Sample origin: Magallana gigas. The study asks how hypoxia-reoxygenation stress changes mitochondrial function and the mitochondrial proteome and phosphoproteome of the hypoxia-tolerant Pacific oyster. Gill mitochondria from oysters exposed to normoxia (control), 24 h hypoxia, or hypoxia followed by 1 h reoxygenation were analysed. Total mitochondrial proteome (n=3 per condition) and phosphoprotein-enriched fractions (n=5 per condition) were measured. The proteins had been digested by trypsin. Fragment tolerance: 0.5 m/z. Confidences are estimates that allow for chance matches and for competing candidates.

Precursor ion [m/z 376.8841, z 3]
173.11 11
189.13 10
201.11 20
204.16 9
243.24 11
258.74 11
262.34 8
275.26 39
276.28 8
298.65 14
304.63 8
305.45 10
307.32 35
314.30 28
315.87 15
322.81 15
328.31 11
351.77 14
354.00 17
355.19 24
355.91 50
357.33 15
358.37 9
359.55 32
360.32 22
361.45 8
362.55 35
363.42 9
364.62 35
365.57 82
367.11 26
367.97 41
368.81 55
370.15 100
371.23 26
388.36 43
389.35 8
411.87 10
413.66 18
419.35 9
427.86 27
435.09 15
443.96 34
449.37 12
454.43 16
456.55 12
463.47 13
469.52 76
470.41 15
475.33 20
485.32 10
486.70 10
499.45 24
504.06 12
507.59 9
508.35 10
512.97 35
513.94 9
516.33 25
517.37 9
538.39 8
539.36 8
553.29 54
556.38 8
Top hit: NKLEQQLAGK, 99%
Modified residues: none | Formula: C48H85N15O16 | Explained intensity: 21% | Cleavages seen: 6 of 9 | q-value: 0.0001 | Protein: SLIT-ROBO Rho GTPase-activating protein 1 (CGI_10021472, K1Q0J3) | Protein positions: 233-242 | Observed mass: 1127.630 Da | Order not shown by the fragments: N1-K2, L3-E4, G9-K10
Annotation:
173.11 11 unknown
189.13 10 unknown
201.11 20 unknown
204.16 9 y2
243.24 11 b2 or b4^2
258.74 11 y5^2
262.34 8 unknown
275.26 39 y3
276.28 8 unknown
298.65 14 unknown
304.63 8 unknown
305.45 10 unknown
307.32 35 b5^2
314.30 28 unknown
315.87 15 unknown
322.81 15 y6^2
328.31 11 a3
351.77 14 unknown
354.00 17 unknown
355.19 24 unknown
355.91 50 unknown
357.33 15 unknown
358.37 9 unknown
359.55 32 unknown
360.32 22 unknown
361.45 8 unknown
362.55 35 unknown
363.42 9 unknown
364.62 35 unknown
365.57 82 unknown
367.11 26 unknown
367.97 41 unknown
368.81 55 unknown
370.15 100 unknown
371.23 26 unknown
388.36 43 y4
389.35 8 y4 13C
411.87 10 unknown
413.66 18 unknown
419.35 9 unknown
427.86 27 b7^2
435.09 15 unknown
443.96 34 y8^2
449.37 12 unknown
454.43 16 unknown
456.55 12 unknown
463.47 13 b8^2
469.52 76 unknown
470.41 15 unknown
475.33 20 unknown
485.32 10 b4
486.70 10 unknown
499.45 24 unknown
504.06 12 unknown
507.59 9 unknown
508.35 10 unknown
512.97 35 unknown
513.94 9 unknown
516.33 25 y5
517.37 9 y5 13C
538.39 8 unknown
539.36 8 unknown
553.29 54 unknown
556.38 8 unknown